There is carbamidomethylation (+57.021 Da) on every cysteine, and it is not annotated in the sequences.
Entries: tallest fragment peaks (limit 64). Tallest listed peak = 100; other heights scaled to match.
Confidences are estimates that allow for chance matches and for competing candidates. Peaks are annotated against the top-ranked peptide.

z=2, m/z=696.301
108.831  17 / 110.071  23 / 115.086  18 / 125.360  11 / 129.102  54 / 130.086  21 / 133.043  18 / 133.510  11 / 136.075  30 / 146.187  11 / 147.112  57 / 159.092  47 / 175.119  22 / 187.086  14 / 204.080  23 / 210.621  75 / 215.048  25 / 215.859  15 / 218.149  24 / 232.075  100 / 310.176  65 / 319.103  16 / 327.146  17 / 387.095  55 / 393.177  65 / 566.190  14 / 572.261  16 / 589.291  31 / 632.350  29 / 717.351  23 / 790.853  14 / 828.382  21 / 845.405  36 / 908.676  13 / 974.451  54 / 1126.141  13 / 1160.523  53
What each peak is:
| m/z | ion |
|---|---|
| 147.11 | y1 |
| 218.15 | y2 |
| 589.29 | y5 |
| 717.35 | y6 |
| 845.41 | y7 |
| 974.45 | y8 |
| 1160.52 | y9 |
| 232.08 | b2 |
| 129.10 | y1-H2O |
| 130.09 | y1-NH3 |
| 572.26 | y5-NH3 |
| 828.38 | y7-NH3 |
| 204.08 | a2 |
| 133.04 | Imm-C(cam) |
| 159.09 | Imm-W |
Call: ACWEQQNQEAK
How sure: 90%
Modifications: only the fixed ones
Monoisotopic mass: 1390.5936 Da
Explained intensity: 50%
Bonds covered: 7 of 10
Protein: E3 ubiquitin-protein ligase parkin (LOC116296685, A0A6P8I6F2)
Order not shown by the fragments: A1-C2, N7-E9

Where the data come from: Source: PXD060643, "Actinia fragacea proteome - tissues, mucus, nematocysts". This sample is of Actinia fragacea origin. The sample: material: nematocysts; extract: SDT buffer protein extract, trypsin digest. Proteins were digested with trypsin. Recorded on Q Exactive HF.